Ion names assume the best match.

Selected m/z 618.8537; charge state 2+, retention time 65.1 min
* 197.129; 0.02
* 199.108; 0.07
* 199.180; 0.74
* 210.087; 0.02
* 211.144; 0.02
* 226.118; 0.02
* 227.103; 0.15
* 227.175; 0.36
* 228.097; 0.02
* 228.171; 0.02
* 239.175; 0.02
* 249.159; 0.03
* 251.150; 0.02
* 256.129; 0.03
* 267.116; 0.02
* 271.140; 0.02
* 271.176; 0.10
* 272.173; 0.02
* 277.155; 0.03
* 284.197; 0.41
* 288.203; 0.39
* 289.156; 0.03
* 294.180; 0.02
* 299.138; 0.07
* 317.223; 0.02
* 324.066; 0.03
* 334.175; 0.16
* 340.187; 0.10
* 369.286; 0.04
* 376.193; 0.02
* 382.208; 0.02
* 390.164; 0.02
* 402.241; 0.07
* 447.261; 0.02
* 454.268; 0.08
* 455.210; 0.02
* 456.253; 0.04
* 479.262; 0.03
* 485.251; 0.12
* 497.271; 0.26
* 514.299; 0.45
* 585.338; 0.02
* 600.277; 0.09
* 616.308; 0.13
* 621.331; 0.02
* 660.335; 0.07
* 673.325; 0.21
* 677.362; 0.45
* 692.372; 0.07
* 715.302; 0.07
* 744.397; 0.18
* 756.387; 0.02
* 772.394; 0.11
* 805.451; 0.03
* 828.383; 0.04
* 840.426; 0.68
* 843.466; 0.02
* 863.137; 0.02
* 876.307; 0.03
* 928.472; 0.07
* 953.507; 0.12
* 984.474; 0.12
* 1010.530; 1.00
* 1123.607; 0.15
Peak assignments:
288.203 y2 +LR
514.299 y4 +PE
677.362 y5 +Y
840.426 y6 +Y
953.507 y7 +L
1010.530 y8 +G
1123.607 y9 +L
227.175 b2 +LL
284.197 b3 +G
271.176 y2-NH3
497.271 y4-NH3
660.335 y5-NH3
199.180 a2
199.108 internal-PE-CO
227.103 internal-PE
249.159 internal-LY-CO
277.155 internal-LY
334.175 internal-GLY
340.187 internal-PEL
390.164 internal-YPE
447.261 internal-LGLY
Proposed sequence: LLGLYYPELR (prob. 0.99)
PTMs: none; Formula: C60H93N13O15; Precursor mass error: +1.2 ppm; Bonds covered: 7 of 9; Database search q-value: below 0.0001; Protein: Uncharacterized protein (LMXM_31_3340, E9B3B7); Protein positions: 389-398; Organism: Leishmania mexicana; Observed mass: 1235.693 Da; Order taken from the database: P7-E8, L9-R10

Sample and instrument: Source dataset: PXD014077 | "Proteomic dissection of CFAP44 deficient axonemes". This one is from Leishmania mexicana MHOM/GT/2001/U1103. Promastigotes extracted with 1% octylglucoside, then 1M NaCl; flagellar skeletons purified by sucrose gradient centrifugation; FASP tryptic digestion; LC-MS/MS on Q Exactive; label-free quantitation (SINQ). Recorded for this sample: strain: MHOM/GT/2001/U1103 Cas9 T7; material: flagellar skeletons (axonemes) of promastigotes; genotype: parental (Cas9 T7); extract: detergent- and salt-insoluble flagellar skeleton fraction. Protein cleavage by trypsin. The spectra come from Q Exactive, and fragmentation was by HCD.